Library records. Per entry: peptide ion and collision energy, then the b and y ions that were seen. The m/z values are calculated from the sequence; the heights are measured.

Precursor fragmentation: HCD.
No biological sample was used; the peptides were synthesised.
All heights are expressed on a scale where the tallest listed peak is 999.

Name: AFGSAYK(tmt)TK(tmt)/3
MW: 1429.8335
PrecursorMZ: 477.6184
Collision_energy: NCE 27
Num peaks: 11
219.113 100 b2
276.134 30 b3
363.166 20 b4
376.276 70 y1
417.794 140 y3++
477.323 529 y2
499.326 250 y4++
534.845 190 y5++
578.361 140 y6++
606.871 999 y7++
680.405 30 y8++

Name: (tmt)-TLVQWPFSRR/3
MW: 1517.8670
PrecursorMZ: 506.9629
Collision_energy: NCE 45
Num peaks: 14
175.119 470 y1
331.220 490 y2
331.690 90 y5++
418.252 30 y3
424.730 20 y6++
444.302 999 b2
538.293 10 y8++
543.370 629 b3
565.320 40 y4
594.835 10 y9++
662.373 110 y5
671.429 240 b4
848.453 10 y6
857.508 10 b5

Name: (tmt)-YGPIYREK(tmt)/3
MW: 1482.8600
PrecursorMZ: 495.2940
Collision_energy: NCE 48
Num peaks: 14
331.213 10 y3++
376.276 230 y1
393.234 250 b1
412.745 10 y4++
450.255 999 b2
490.282 40 b6++
505.318 210 y2
517.813 20 y6++
546.324 60 y7++
547.308 80 b3
660.392 130 b4
823.455 20 b5
824.483 20 y4
1091.641 10 y7

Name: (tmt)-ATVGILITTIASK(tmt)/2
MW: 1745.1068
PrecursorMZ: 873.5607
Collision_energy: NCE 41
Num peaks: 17
301.207 549 b1
376.276 679 y1
402.255 649 b2
463.308 390 y2
501.323 330 b3
534.345 370 y3
558.345 999 b4
647.429 170 y4
671.429 809 b5
748.477 170 y5
784.513 659 b6
849.524 310 y6
897.597 240 b7
962.608 130 y7
998.645 70 b8
1075.692 150 y8
1245.798 60 y10

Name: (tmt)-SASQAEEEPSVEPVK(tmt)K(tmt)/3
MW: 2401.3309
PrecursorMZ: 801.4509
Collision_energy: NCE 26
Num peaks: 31
317.202 70 b1
367.270 50 y2++
376.276 120 y1
388.239 80 b2
465.331 999 y4++
475.271 60 b3
529.852 210 y5++
579.387 70 y6++
603.330 130 b4
622.903 10 y7++
671.429 909 y8++
674.367 130 b5
733.534 50 y2
735.950 160 y9++
803.410 150 b6
832.602 20 y3
864.993 60 y11++
900.511 70 y12++
929.655 300 y4
932.452 160 b7
964.541 20 y13++
1008.057 40 y14++
1014.039 60 b15++
1043.575 30 y15++
1058.697 90 y5
1061.495 410 b8
1157.766 20 y6
1244.798 20 y7
1341.851 80 y8
1344.648 30 b11
1473.691 100 b12

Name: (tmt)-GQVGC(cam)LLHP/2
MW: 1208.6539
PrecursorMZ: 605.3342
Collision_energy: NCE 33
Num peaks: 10
116.071 60 y1
253.130 240 y2
415.250 40 b2
514.319 50 b3
547.803 390 b8++
571.340 70 b4
731.371 330 b5
844.455 629 b6
957.539 999 b7
1094.598 20 b8

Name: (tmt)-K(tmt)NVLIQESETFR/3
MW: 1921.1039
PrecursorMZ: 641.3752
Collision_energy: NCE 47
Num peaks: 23
175.119 619 y1
294.218 240 b1++
322.187 130 y2
351.239 999 b2++
400.773 829 b3++
423.235 270 y3
457.315 689 b4++
513.857 220 b5++
552.278 40 y4
577.887 140 b6++
587.428 90 b1
639.310 240 y5
642.408 130 b7++
701.471 200 b2
768.352 90 y6
800.539 100 b3
896.411 130 y7
913.624 110 b4
1009.495 120 y8
1026.708 40 b5
1122.579 50 y9
1221.647 20 y10
1335.690 30 y11

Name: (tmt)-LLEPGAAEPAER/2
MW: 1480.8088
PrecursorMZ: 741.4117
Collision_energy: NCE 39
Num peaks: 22
175.119 559 y1
304.162 40 y2
343.254 819 b1
375.199 20 y3
449.225 20 y9++
456.338 529 b2
472.251 999 y4
585.381 849 b3
601.294 40 y5
672.331 40 y6
682.434 30 b4
739.455 100 b5
743.368 40 y7
800.390 60 y8
810.492 140 b6
881.529 130 b7
897.442 859 y9
1010.572 220 b8
1026.485 140 y10
1139.569 230 y11
1178.662 10 b10
1307.704 50 b11

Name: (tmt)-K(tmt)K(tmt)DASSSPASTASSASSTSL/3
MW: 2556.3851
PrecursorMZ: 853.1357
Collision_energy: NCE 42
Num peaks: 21
132.102 130 y1
219.134 370 y2
320.182 40 y3
472.847 50 b2++
530.360 879 b3++
565.879 90 b4++
587.428 90 b1
609.395 150 b5++
652.911 280 b6++
696.427 999 b7++
744.953 60 b8++
780.472 969 b9++
823.988 669 b10++
874.511 350 b11++
910.030 310 b12++
953.546 130 b13++
997.062 60 b14++
1032.581 40 b15++
1059.713 50 b3
1304.814 30 b6
1391.846 40 b7

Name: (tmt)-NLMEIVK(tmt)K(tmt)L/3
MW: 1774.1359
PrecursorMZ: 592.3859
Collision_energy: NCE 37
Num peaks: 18
132.102 143 y1
344.213 714 b1
423.812 285 y3++
457.297 571 b2
473.347 357 y4++
489.360 571 y2
529.889 785 y5++
588.338 428 b3
594.410 500 y6++
643.899 428 b7++
659.930 785 y7++
716.472 999 y8++
717.380 714 b4
830.464 357 b5
846.618 214 y3
929.533 285 b6
945.686 143 y4
1058.770 71 y5